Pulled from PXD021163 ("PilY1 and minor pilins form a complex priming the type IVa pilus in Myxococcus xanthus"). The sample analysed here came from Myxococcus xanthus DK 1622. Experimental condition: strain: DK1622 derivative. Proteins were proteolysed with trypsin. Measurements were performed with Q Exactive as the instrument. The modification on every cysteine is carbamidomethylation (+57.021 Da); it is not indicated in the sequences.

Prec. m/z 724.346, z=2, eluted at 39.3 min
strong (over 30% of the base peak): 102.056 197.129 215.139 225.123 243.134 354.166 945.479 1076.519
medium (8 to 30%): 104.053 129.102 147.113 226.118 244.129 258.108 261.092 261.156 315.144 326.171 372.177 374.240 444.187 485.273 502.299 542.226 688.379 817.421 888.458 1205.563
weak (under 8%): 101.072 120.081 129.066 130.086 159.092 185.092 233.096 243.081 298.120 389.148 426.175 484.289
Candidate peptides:
- ELEMGAEWQLNK, 0.99
Modifications: none | Formula: C63H98N16O21S | Calculated mass: 1446.6813 Da | Matched intensity: 89% | Bond coverage: 10 of 11 | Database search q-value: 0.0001 | Protein's organism: Myxococcus xanthus | Precursor neutral mass: 1446.677 Da
Identified fragments:
147.113,y1
261.156,y2
374.240,y3
502.299,y4
688.379,y5
817.421,y6
888.458,y7
945.479,y8
1076.519,y9
1205.563,y10
243.134,b2
372.177,b3
129.102,y1-H2O
130.086,y1-NH3
244.129,y2-NH3
484.289,y4-H2O
485.273,y4-NH3
225.123,b2-H2O
354.166,b3-H2O
542.226,b5-H2O
102.056,a1
215.139,a2
129.066,int. GA
233.096,int. EM-CO
243.081,int. EM-H2O
258.108,int. GAE
261.092,int. EM
315.144,int. WQ
389.148,int. EMGA
426.175,int. EWQ-H2O
444.187,int. EWQ
101.072,Q immonium
104.053,M immonium
159.092,W immonium